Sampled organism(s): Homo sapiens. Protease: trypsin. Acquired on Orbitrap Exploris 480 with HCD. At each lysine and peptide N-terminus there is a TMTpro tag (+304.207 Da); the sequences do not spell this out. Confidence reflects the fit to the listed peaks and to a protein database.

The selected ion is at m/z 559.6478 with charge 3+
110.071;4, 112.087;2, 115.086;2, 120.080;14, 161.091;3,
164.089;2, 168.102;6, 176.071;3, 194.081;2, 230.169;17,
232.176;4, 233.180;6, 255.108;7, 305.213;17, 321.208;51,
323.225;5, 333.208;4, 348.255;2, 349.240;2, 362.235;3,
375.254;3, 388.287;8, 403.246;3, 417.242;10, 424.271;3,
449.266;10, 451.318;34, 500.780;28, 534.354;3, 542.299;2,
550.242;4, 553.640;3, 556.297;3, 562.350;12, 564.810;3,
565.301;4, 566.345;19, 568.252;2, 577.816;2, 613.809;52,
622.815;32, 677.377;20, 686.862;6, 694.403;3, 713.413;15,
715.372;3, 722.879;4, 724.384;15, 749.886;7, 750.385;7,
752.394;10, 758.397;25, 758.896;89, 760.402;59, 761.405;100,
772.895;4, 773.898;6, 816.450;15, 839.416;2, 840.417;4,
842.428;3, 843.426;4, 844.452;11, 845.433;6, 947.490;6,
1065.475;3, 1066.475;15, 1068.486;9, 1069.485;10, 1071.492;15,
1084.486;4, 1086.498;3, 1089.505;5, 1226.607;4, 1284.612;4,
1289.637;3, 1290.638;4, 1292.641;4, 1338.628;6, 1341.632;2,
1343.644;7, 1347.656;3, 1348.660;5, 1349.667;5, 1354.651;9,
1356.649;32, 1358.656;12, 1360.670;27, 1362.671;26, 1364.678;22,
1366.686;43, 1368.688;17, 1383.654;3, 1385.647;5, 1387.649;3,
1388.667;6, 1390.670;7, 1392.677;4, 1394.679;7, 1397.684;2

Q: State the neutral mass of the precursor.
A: 1675.922 Da, obtained as 3 × (m/z − 1.00728).

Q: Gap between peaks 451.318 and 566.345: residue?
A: The observed gap, 115.027, agrees with the residue mass of aspartate (D), 115.027.

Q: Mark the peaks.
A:
- 451.318: y1
- 566.345: y2
- 713.413: y3
- 844.452: y4
- 500.780: y5++
- 362.235: b1
- 449.266: b2
- 562.350: b3
- 677.377: b4
- 417.242: b5++
- 556.297: b7++
- 1226.607: b8
- 613.809: b8++
- 816.450: b5-NH3
- 947.490: b6-NH3
- 534.354: a3
- 553.640: prec-H2O+++
- 550.242: int. DRMF
- 112.087: immonium R-NH3
- 120.080: immonium F
- 305.213: cleaved tag

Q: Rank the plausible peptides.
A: GSIDRMFDK
Probability: 0.99
Also possible: none

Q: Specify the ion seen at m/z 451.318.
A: The peak at m/z 451.318 is assigned to y1, which represents the last residue (K), charge 1+.

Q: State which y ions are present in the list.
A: y1, y2, y3, y4 and y5.